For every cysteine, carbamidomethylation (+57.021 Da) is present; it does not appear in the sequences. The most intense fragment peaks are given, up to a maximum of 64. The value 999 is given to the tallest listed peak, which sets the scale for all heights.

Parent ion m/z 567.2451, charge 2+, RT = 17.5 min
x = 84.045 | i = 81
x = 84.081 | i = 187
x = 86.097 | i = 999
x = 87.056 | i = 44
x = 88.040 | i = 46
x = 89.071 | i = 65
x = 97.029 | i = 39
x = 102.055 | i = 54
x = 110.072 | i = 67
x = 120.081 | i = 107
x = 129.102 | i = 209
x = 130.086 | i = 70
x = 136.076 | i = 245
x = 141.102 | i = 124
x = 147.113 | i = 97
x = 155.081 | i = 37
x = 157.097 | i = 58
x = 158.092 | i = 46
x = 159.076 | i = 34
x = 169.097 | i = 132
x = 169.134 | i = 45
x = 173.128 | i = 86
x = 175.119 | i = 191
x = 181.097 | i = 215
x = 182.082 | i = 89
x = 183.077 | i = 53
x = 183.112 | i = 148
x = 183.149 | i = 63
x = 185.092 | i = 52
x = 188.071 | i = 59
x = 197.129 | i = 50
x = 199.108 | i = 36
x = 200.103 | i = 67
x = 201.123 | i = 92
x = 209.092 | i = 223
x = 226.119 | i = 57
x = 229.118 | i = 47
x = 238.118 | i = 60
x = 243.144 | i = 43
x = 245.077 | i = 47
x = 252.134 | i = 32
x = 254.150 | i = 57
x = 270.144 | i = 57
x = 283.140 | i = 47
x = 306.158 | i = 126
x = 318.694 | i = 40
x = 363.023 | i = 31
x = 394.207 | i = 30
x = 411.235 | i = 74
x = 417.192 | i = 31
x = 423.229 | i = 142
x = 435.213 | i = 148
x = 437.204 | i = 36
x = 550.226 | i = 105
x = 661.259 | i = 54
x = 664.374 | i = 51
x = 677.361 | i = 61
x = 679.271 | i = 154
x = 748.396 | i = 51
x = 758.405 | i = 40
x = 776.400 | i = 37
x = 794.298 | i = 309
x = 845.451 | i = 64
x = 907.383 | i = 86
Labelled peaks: 175.12 is y1, 306.16 is y2, 550.23 is y4, 679.27 is y5, 794.30 is y6, 907.38 is y7, 158.09 is y1-NH3, 417.19 is y3-H2O, 661.26 is y5-H2O, 209.09 is b2-H2O, 437.20 is b4-H2O, 102.06 is a1, 199.11 is a2, 84.05 is Imm-E-H2O, 86.10 is Imm-L/I, 88.04 is Imm-D
Top candidate: EPIDEDEMR
Conf.: very high, 99%
Mass error: +4.4 ppm
Backbone bonds with an ion: 6 of 8
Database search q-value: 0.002
Protein match: DNA/RNA-binding protein ALBA1 (ALBA1, Q8IAX8)
Position in protein: 6-14

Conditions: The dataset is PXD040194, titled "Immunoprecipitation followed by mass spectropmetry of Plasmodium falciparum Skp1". The sample originates from Plasmodium falciparum 3D7. Protein cleavage by trypsin. The peptide ions were fragmented by HCD; the mass spectrometer was Q Exactive HF.